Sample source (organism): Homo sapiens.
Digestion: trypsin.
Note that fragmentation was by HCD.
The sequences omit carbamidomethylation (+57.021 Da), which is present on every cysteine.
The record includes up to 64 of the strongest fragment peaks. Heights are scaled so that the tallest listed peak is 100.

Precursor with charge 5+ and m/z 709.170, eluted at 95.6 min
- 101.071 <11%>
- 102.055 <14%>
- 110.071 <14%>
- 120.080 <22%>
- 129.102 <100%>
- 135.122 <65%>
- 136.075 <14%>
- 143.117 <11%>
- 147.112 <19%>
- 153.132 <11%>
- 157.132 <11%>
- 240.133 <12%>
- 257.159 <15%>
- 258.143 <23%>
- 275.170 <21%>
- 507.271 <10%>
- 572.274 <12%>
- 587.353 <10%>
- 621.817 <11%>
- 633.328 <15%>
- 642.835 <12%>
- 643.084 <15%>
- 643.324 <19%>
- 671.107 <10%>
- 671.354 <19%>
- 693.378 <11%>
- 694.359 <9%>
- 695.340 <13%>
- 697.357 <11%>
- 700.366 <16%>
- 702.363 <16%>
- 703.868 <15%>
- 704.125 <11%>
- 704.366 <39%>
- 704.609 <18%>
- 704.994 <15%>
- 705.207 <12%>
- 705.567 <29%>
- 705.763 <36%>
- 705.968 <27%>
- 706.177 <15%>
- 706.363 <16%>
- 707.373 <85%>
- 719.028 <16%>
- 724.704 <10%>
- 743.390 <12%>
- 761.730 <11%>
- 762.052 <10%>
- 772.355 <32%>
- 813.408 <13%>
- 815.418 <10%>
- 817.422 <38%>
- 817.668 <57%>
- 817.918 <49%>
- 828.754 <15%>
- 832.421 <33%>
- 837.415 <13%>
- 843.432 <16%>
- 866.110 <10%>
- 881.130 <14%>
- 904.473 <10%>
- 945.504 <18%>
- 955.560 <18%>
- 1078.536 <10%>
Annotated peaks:
147.112: y1+ +K
275.170: y2+ +Q
633.328: y5+ +SRD
704.366: y6+ +A
832.421: y7+ +Q
945.504: y8+ +L
843.432: y22+++
881.130: y23+++ +L
572.274: b5+
772.355: b7+ +AE
507.271: b9++ +KL
671.354: b12++ +AKE
695.340: b18+++
719.028: b19+++ +A
761.730: b20+++ +K
866.110: b23+++ +EAL
129.102: y1-H2O+
257.159: y2-H2O+
258.143: y2-NH3+
904.473: b16-H2O++
705.567: precursor-NH3^5
101.071: immonium Q
102.055: immonium E
705.763: precursor-NH3^5 M+1
705.968: precursor-NH3^5 M+2
What it could be:
* RAQSEAEKLAKERQEAEEAKEALLQASRDQK via the M+1 peak	0.80
* RAQSEAEKLAKERQ[+0.9840]EAEEAKEALLQASRDQK	0.05
The extra dalton could be deamidation or an isotope peak.
Neutral mass: 3540.814 Da (M+1 peak)